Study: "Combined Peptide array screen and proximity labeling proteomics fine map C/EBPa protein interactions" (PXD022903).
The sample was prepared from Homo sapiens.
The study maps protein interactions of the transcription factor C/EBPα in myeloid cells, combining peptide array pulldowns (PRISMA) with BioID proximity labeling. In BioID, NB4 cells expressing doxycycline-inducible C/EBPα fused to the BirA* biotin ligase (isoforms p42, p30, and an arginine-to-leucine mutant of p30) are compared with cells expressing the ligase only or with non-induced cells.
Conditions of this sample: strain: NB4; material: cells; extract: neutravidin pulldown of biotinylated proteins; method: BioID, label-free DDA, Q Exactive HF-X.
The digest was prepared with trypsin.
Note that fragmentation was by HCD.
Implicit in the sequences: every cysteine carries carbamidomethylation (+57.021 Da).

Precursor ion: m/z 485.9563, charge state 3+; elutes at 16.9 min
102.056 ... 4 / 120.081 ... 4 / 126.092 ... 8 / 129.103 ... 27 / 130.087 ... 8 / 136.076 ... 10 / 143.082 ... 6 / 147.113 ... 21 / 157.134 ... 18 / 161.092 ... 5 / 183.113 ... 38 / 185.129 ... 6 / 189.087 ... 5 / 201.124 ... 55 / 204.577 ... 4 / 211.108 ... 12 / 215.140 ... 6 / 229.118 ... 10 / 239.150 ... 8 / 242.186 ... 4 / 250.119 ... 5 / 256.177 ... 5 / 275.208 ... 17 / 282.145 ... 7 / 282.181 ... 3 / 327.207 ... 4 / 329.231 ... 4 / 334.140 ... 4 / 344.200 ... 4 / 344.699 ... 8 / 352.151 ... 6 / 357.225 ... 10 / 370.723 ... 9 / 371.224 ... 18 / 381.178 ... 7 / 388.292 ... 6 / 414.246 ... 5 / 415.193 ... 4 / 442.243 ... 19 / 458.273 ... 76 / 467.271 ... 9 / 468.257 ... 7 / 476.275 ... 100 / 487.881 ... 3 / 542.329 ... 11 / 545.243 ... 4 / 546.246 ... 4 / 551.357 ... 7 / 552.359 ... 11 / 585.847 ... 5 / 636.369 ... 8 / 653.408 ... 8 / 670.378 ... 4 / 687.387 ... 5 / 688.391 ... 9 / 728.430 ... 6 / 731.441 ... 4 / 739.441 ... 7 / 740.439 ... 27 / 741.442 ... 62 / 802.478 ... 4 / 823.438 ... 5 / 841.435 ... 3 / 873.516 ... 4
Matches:
1) AITSPLAAGSKPSKK | very likely
Formula: C64H114N18O20
Calculated monoisotopic mass: 1454.8457 Da
Mass error: +1.0 ppm
Intensity explained: 17%
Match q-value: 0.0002
Protein match: HMG domain-containing protein 4 (HMGXB4, Q9UGU5)
Species: Homo sapiens
Precursor neutral mass: 1454.847 Da
Peak identities:
129.103: y1-H2O
130.087: y1-NH3
147.113: y1
157.134: a2
185.129: b2
275.208: y2
542.329: y11 2+
585.847: y12 2+
636.369: y13 2+
728.430: precursor 2+
731.441: y7
802.478: y8
873.516: y9